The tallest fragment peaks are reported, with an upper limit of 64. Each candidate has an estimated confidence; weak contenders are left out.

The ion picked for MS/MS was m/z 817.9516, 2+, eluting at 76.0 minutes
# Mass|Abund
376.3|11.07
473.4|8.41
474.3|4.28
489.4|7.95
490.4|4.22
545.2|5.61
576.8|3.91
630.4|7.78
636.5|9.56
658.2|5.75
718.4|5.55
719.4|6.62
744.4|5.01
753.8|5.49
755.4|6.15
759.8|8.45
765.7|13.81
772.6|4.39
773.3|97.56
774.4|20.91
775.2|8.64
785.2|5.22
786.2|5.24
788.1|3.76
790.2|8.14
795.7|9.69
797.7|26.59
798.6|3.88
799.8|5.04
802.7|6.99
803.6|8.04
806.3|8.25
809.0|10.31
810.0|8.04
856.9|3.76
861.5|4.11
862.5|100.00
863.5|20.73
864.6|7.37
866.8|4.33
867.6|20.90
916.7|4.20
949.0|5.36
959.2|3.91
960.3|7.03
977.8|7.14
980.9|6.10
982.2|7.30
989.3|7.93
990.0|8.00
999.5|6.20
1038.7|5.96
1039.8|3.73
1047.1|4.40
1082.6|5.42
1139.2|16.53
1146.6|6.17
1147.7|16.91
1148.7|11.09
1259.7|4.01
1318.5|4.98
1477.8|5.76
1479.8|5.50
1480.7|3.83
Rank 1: (tmt)-SC(nem)LDPEFLK(tmt) [99%]
Monoisotopic mass: 1633.8791 Da | Precursor error: +5.8 ppm | Matched intensity: 49% | Source protein: Rho guanine nucleotide exchange factor 17 (Arhgef17, Q80U35) | Protein positions: 1471-1479 | Precursor neutral mass: 1633.889 Da
Annotation: 862.5 -> y5, 773.3 -> b4, 774.4 -> b4 M+1, 863.5 -> y5 M+1, 765.7 -> y4, 376.3 -> y1, 809.0 -> parent-H2O 2+, 636.5 -> y3, 489.4 -> y2, 630.4 -> a3, 999.5 -> b6, 1146.6 -> b7, 755.4 -> b4-H2O, 658.2 -> b3, 545.2 -> b2, 1259.7 -> b8

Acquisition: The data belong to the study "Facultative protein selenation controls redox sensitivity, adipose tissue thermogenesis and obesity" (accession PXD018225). The origin of the sample is Mus musculus. The protein sample was treated with trypsin for digestion. For these measurements the instrument was LTQ Orbitrap Velos and fragmentation was done by CID. Low-resolution MS/MS; allow 0.5 m/z on fragment masses.